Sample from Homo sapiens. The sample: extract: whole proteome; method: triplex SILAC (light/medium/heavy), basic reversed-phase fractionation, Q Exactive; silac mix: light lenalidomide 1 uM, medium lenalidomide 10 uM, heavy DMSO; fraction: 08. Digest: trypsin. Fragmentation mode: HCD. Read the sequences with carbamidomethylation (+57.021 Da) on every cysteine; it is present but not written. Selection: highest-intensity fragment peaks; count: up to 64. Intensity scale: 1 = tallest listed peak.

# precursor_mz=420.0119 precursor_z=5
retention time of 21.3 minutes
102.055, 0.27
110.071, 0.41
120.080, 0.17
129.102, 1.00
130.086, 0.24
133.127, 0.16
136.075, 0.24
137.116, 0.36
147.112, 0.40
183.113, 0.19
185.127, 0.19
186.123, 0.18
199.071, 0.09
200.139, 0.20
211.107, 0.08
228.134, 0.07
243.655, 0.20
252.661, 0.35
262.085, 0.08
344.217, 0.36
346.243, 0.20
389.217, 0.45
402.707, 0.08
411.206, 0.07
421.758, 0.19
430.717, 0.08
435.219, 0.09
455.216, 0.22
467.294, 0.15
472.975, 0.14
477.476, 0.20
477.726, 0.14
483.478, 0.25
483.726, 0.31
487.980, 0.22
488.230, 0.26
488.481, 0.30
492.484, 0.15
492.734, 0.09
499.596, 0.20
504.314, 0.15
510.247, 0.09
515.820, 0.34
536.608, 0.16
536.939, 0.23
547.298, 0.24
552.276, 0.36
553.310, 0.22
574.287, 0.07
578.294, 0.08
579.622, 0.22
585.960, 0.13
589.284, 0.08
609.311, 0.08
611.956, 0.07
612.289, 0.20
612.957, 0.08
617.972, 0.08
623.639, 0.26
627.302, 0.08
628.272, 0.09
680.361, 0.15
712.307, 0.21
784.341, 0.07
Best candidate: LNNEEHNELREVDGTAKK
Reliability: 90%
Other possibilities: none close
Mods: none
Chemical formula: C86H142N28O33
Precursor error: -3.0 ppm
Intensity explained: 33%
Bonds covered: 6 of 17
Species: Homo sapiens
Order not shown by the fragments: L1-N2, N3-E5, N7-D13, G14-T15, A16-K17
Interpreted peaks: y1-H2O 129.10, imm H 110.07, y1 147.11, y5^2 252.66, imm E 102.06, y16^3 623.64, y1-NH3 130.09, a2 200.14, y5-H2O^2 243.66, y13^3 499.60, y3 346.24, y12^2 680.36, y5 504.31, b2-NH3 211.11, b2 228.13